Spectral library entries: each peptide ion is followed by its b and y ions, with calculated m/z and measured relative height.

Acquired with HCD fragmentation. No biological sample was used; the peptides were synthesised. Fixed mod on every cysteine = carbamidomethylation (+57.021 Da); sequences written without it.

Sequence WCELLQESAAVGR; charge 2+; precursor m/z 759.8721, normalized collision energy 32
817.416 <100> "y8"
930.500 <93> "y9"
1172.627 <71> "y11"
689.358 <57> "y7"
1043.584 <49> "y10"
560.315 <47> "y6"
476.160 <44> "b3"
347.117 <41> "b2"
232.140 <30> "y2"
1332.658 <25> "y12"
402.246 <16> "y4"
473.283 <14> "y5"
331.209 <13> "y3"
589.244 <13> "b4"
175.119 <10> "y1"
702.328 <4> "b5"

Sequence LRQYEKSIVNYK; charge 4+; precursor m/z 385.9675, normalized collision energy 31
147.113 <100> "y1"
424.219 <88> "y3"
453.246 <70> "b7^2"
310.176 <57> "y2"
690.357 <47> "b5"
509.788 <34> "b8^2"
818.452 <33> "b6"
523.287 <21> "y4"
270.192 <20> "b2"
398.251 <17> "b3"
561.314 <17> "b4"
723.404 <11> "y6"
905.484 <8> "b7"
262.147 <4> "y4^2"

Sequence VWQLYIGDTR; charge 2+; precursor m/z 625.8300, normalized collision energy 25
965.505 <100> "y8"
724.362 <91> "y6"
286.155 <90> "b2"
837.446 <88> "y7"
414.214 <73> "b3"
448.215 <51> "y4"
561.299 <51> "y5"
276.167 <48> "y2"
527.298 <21> "b4"
576.296 <20> "y9^2"
483.256 <12> "y8^2"
690.361 <11> "b5"
391.194 <5> "y3"
803.445 <5> "b6"
1151.584 <3> "y9"
175.119 <2> "y1"
362.685 <2> "y6^2"

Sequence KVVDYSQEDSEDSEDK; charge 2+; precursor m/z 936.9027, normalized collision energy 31
1268.476 <100> "y11"
809.316 <86> "y7"
478.214 <78> "y4"
442.266 <71> "b4"
262.140 <65> "y2"
1431.539 <57> "y12"
327.239 <53> "b3"
924.343 <53> "y8"
1053.385 <50> "y9"
1546.566 <50> "y13"
593.241 <47> "y5"
605.329 <43> "b5"
1645.635 <43> "y14"
147.113 <33> "y1"
1064.490 <33> "b9"
228.171 <31> "b2"
1181.444 <29> "y10"
1395.591 <22> "b12"
722.284 <19> "y6"
949.463 <17> "b8"
692.361 <16> "b6"
820.420 <16> "b7"
391.182 <14> "y3"
1280.564 <10> "b11"
1151.521 <7> "b10"
716.273 <5> "y12^2"
1611.666 <5> "b14"
1744.703 <5> "y15"
1726.693 <3> "b15"
741.815 <2> "b13^2"
823.321 <2> "y14^2"

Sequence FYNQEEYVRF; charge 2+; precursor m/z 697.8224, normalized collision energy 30
1084.506 <100> "y8"
842.404 <66> "y6"
713.362 <48> "y5"
970.463 <42> "y7"
322.187 <36> "y2"
311.139 <34> "b2"
584.319 <31> "y4"
421.256 <17> "y3"
425.182 <14> "b3"
1247.569 <12> "y9"
166.086 <7> "y1"
553.241 <6> "b4"
542.757 <4> "y8^2"
485.735 <3> "y7^2"
682.283 <3> "b5"

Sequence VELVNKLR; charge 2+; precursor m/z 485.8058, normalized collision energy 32
742.493 <100> "y6"
229.118 <74> "b2"
629.409 <68> "y5"
530.341 <62> "y4"
871.536 <37> "y7"
371.750 <34> "y6^2"
175.119 <28> "y1"
436.272 <22> "y7^2"
342.202 <19> "b3"
288.203 <10> "y2"
315.208 <6> "y5^2"
416.298 <6> "y3"
265.674 <4> "y4^2"
441.271 <3> "b4"

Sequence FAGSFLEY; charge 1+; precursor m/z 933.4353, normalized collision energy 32
363.166 <100> "b4"
219.113 <86> "b2"
276.134 <58> "b3"
510.235 <42> "b5"
311.124 <26> "y2"
623.319 <22> "b6"
752.361 <12> "b7"
182.081 <8> "y1"
424.208 <8> "y3"